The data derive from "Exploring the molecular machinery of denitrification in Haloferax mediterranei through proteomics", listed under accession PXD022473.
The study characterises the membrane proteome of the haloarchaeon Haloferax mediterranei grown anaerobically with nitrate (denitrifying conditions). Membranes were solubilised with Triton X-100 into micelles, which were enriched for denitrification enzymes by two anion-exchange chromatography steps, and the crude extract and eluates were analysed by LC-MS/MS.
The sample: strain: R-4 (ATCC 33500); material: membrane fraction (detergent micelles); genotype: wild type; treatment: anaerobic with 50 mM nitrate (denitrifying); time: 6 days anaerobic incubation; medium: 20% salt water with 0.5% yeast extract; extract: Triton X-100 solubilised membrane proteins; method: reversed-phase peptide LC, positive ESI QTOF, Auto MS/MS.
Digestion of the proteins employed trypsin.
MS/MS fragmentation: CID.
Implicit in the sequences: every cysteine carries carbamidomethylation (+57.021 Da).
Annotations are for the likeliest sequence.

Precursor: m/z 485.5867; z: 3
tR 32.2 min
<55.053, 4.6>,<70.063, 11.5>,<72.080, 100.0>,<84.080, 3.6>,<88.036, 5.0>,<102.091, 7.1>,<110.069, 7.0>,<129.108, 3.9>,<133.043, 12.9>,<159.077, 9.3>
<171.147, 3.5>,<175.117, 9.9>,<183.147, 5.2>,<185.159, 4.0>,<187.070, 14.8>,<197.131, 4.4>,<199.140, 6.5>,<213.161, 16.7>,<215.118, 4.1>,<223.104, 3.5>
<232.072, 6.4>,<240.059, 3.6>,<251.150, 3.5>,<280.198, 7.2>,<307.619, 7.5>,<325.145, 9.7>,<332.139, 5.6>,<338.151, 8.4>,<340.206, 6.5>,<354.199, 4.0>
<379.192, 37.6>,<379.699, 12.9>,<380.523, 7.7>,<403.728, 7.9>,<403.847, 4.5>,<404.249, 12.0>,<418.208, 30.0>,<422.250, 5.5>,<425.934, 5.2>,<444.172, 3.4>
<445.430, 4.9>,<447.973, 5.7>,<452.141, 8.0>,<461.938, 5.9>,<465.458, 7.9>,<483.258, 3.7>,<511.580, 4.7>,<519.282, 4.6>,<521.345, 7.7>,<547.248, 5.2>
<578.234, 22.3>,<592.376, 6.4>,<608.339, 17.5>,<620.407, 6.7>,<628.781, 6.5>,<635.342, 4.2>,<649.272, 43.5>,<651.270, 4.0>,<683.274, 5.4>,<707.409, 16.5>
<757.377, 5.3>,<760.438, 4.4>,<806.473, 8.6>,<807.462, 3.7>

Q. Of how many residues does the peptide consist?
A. 14 residues long.

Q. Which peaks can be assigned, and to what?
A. 175.117 is y1; 418.208 is y4; 578.234 is y5; 649.272 is y6; 325.145 is y6^2; 187.070 is b2; 608.339 is b6; 707.409 is b7; 806.473 is b8; 519.282 is b10^2; 159.077 is a2; 521.345 is int. PKPVV; 620.407 is int. PKPVVV; 70.063 is Imm-P; 72.080 is Imm-V; 84.080 is Imm-K-17; 133.043 is Imm-C(cam)

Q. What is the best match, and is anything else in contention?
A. DAPKPVVVACGEGR
Match confidence: 99%
Other candidates: none in contention

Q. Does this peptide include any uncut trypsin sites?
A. Zero.

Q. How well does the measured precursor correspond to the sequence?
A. Compared with the calculated m/z (485.5855), the error amounts to +2.4 ppm.

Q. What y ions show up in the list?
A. y1, y4, y5 and y6.

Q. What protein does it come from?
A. Beta-lactamase (gloB, I3R4U4), residues 65 to 78.